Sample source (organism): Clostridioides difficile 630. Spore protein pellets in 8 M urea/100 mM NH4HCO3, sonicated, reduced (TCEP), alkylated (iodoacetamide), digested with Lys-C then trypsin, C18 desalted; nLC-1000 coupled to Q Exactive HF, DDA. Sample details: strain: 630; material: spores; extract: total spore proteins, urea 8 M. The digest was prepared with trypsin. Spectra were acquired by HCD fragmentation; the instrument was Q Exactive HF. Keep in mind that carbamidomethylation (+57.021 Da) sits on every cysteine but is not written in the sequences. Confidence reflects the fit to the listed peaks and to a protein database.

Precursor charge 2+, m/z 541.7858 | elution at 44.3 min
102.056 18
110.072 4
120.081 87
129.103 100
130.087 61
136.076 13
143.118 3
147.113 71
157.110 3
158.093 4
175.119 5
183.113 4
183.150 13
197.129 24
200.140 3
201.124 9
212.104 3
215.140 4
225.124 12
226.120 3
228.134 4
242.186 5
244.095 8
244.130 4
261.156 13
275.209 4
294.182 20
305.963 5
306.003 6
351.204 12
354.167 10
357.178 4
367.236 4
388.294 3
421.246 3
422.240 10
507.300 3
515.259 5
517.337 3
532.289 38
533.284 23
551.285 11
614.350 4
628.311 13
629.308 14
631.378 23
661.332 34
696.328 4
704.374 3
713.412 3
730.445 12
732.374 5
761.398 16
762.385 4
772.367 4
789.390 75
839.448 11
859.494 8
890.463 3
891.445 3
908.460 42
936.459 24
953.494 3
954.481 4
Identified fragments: 147.113 -> y1 +K; 294.182 -> y2 +F; 351.204 -> y3 +G; 422.240 -> y4 +A; 551.285 -> y5 +E; 532.289 -> b4; 661.332 -> b5 +E; 732.374 -> b6 +A; 789.390 -> b7 +G; 936.459 -> b8 +F; 129.103 -> y1-H2O; 130.087 -> y1-NH3; 908.460 -> y8-H2O; 515.259 -> b4-NH3; 772.367 -> b7-NH3; 704.374 -> a6; 761.398 -> a7; 102.056 -> imm(E); 120.081 -> imm(F)
Likeliest peptide: RLFDEAGFK [0.99]
Modified residues: none
Chemical formula: C50H75N13O14
Monoisotopic mass: 1081.5556 Da
Precursor mass error: +1.3 ppm
Matched intensity: 67%
Bond coverage: 5 of 8
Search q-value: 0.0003
Protein: Ferredoxin (CD630_02950, Q18D37)
Protein positions: 26-34
Taxon: Clostridioides difficile